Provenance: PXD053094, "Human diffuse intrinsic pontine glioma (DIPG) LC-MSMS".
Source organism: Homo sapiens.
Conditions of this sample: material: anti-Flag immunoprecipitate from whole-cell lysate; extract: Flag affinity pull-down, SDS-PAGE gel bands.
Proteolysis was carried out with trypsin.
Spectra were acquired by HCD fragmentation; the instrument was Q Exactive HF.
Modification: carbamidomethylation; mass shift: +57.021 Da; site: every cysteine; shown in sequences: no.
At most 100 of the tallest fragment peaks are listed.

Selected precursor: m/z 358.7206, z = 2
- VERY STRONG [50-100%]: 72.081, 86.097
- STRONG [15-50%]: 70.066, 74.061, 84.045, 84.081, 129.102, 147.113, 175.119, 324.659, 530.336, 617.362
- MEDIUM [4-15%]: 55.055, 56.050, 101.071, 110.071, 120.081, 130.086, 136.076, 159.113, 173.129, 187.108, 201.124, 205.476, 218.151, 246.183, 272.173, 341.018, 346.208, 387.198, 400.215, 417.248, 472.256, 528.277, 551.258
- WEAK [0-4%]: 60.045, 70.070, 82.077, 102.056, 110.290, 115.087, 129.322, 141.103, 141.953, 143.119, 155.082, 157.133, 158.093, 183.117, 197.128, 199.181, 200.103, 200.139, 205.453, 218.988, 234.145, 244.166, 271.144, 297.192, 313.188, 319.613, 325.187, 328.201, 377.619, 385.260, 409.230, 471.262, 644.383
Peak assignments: 147.113 is y1 +K; 218.151 is y2 +A; 346.208 is y3 +Q; 417.248 is y4 +A; 530.336 is y5 +L; 617.362 is y6 +S; 187.108 is b2 +VS; 129.102 is y1-H2O; 130.086 is y1-NH3; 200.139 is y2-H2O; 201.124 is y2-NH3; 328.201 is y3-H2O; 400.215 is y4-NH3; 159.113 is a2; 200.103 is internal AQ; 313.188 is internal LAQ; 60.045 is Imm-S; 72.081 is Imm-V; 84.045 is Imm-Q-NH3; 84.081 is Imm-K-NH3; 86.097 is Imm-L/I; 101.071 is Imm-Q
Suggested sequence: VSLAQAK, near certain, 99%
Calculated monoisotopic mass: 715.4228 Da
Explained intensity: 59%
Bonds covered: 6 of 6
Stretches of unproven order: none